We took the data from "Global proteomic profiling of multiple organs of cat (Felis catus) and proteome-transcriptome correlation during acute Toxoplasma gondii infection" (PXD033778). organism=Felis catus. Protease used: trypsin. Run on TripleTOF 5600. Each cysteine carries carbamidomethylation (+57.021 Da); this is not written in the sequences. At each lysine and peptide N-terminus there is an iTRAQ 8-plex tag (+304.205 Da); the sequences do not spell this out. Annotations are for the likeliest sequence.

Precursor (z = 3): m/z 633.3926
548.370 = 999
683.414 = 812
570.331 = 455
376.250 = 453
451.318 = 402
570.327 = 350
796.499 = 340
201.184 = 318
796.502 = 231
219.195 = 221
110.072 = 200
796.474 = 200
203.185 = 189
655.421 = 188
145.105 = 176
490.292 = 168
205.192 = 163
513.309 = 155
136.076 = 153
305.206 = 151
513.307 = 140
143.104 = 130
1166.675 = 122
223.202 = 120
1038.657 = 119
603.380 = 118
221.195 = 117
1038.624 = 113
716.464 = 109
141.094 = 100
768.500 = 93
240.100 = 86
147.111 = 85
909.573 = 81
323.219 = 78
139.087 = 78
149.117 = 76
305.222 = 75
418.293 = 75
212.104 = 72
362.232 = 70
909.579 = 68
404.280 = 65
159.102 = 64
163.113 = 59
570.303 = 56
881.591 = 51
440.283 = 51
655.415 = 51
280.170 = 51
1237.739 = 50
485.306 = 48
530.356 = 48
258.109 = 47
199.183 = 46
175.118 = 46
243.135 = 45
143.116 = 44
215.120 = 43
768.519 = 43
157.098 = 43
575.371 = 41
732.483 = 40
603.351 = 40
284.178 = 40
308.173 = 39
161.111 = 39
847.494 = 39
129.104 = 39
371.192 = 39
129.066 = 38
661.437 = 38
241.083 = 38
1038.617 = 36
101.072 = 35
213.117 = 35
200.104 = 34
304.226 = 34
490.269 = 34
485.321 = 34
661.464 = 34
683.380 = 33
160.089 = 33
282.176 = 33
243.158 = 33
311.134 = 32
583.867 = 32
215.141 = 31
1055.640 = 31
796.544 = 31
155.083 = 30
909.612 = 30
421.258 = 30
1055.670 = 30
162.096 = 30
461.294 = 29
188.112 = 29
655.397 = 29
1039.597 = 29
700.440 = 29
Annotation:
immonium Q 101.07
immonium H 110.07
int(HGL) 308.17
int(IEQ) 371.19
b1 376.25
int(HGLL) 421.26
y1 451.32
b2 513.31
y2 548.37
b3 570.33
a4 655.42
b4 683.41
a5 768.50
b5 796.50
a6 881.59
b6 909.58
b7 1038.62
b8 1166.68
Likeliest peptide: AHGLLIEQALPK (99%)
Molecular formula: C73[13C]14H148N22[15N]2O22
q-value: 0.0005
Source protein: 5'-nucleotidase (NT5C3A, A0ABI7WGX9)
Neutral mass: 1897.156 Da
Order not shown by the fragments: A9-L10